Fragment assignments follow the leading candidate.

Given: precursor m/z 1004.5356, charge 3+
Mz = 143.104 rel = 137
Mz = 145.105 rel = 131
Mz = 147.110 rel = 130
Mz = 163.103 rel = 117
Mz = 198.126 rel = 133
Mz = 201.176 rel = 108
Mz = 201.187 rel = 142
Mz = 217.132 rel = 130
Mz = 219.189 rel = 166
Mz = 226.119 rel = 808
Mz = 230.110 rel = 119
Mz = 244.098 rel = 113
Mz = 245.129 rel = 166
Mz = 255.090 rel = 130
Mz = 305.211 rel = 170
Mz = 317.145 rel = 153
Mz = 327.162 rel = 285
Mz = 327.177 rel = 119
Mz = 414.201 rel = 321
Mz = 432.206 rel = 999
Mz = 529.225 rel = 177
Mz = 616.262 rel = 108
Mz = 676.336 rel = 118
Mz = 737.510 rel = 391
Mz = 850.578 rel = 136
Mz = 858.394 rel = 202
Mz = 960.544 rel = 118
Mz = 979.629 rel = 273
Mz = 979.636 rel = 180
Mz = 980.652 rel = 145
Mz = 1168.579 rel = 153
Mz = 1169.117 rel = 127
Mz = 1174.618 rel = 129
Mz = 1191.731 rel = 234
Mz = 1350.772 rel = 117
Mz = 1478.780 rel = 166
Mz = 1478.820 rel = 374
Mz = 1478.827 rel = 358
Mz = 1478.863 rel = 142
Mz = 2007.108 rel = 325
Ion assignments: 305.211 tag ion | 317.145 y3-H2O+ | 414.201 y4-H2O+ | 432.206 y4+ | 529.225 internal-PSTQD | 676.336 y6+ | 737.510 b1+ | 979.636 b3+ | 1191.731 b5+ | 1478.827 b8+
Best hit: [iTRAQ8plex]-K[iTRAQ8plex]IEPDSAEPSTQDSLEPFPQTS
Probability correct: 0.90
Competing matches: nothing close
Modifications: an iTRAQ 8-plex tag on the N-terminus and an iTRAQ 8-plex tag on K1
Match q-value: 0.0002
Observed mass: 3010.585 Da

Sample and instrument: The sample was obtained from Arachis hypogaea. Sample details: run type: fraction series; material: shell; extract: high-pH reversed-phase peptide fraction; itraq channels: mixed treatment conditions. Digestion protease: trypsin. MS/MS acquired on TripleTOF 5600.